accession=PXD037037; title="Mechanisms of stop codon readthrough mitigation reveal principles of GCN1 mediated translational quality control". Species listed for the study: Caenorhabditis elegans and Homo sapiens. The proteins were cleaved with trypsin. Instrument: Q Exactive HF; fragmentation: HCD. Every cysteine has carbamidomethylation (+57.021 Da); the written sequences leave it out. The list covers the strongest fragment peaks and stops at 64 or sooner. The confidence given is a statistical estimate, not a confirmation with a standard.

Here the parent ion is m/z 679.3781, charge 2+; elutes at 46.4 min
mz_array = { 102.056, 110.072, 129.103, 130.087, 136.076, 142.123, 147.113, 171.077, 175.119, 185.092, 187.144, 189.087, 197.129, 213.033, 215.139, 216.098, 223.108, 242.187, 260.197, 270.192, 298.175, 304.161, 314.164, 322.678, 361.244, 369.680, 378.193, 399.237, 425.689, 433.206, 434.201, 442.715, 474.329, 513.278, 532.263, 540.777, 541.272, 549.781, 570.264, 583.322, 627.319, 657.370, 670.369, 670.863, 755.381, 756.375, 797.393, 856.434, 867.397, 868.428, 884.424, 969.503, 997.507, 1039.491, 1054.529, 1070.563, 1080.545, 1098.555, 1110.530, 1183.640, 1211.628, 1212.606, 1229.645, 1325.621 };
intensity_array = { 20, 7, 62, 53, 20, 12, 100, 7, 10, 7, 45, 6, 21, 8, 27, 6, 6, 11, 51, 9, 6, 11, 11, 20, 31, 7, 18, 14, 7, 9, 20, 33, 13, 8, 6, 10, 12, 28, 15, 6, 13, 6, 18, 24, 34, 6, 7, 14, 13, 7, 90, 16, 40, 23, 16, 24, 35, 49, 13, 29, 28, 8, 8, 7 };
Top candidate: RIENNQELTLK
Estimated probability: 99%
Modified residues: none; Formula: C57H100N18O20; Precursor mass error: +4.1 ppm; Bond coverage: 9 of 10; Organism: Caenorhabditis elegans; Observed mass: 1356.742 Da; Order not fixed by the main ion series: R1-I2
Identified fragments: [(147.11, "y(1)"), (260.20, "y(2)"), (361.24, "y(3)"), (474.33, "y(4)"), (270.19, "b(2)"), (399.24, "b(3)"), (513.28, "b(4)"), (627.32, "b(5)"), (314.16, "b(5)++"), (755.38, "b(6)"), (378.19, "b(6)++"), (884.42, "b(7)"), (442.72, "b(7)++"), (997.51, "b(8)"), (1098.56, "b(9)"), (549.78, "b(9)++"), (1211.63, "b(10)"), (129.10, "y(1)-H2O"), (130.09, "y(1)-NH3"), (242.19, "y(2)-H2O"), (1183.64, "y(10)-H2O"), (369.68, "b(6)-NH3++"), (867.40, "b(7)-NH3"), (434.20, "b(7)-NH3++"), (1080.55, "b(9)-H2O"), (540.78, "b(9)-H2O++"), (541.27, "b(9)-NH3++"), (1070.56, "a(9)"), (670.37, "parent-H2O++"), (670.86, "parent-NH3++"), (102.06, "imm E")]
Further peaks fit a co-eluting peptide: ITTSGSYNTAGNANLHEER (3+, m/z 678.99): y(1) 175.12, b(2) 215.14, y(2) 304.16, y(3) 433.21, y(4) 570.26, y(6) 797.39, y(7) 868.43, y(9) 1039.49, y(10) 1110.53, y(12) 1325.62